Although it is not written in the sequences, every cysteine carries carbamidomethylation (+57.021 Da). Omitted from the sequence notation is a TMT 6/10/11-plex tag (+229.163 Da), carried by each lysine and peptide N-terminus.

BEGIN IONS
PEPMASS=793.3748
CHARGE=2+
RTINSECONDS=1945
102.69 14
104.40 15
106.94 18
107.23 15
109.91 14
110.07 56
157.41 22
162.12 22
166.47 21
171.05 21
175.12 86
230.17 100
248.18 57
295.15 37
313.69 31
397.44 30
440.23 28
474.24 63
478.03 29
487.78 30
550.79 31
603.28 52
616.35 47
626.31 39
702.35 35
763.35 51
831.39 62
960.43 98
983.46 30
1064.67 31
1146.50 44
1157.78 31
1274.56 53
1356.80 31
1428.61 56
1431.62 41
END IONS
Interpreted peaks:
175.12 → y1 +R
626.31 → y4 +WQH
983.46 → y7 +VEE
474.24 → b2 +ED
603.28 → b3 +E
702.35 → b4 +V
831.39 → b5 +E
960.43 → b6 +E
1146.50 → b7 +W
1274.56 → b8 +Q
295.15 → y2-NH3
110.07 → immonium H
230.17 → whole tag
Suggested sequence: EDEVEEWQHR [0.99]
Monoisotopic mass: 1584.7371 Da
Cleavages seen: 8 of 9
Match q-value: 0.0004
Protein: FERM domain-containing protein (EZR, A0ABI7YAY9)
Position in protein: 439-448
Species: Felis catus
Observed mass: 1584.735 Da

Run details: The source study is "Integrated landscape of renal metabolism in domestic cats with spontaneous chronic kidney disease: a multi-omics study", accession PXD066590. Organism: Felis catus. Recorded for this sample: material: kidney cortex. The peptides result from digestion with trypsin. Spectrometer: Orbitrap Fusion Lumos.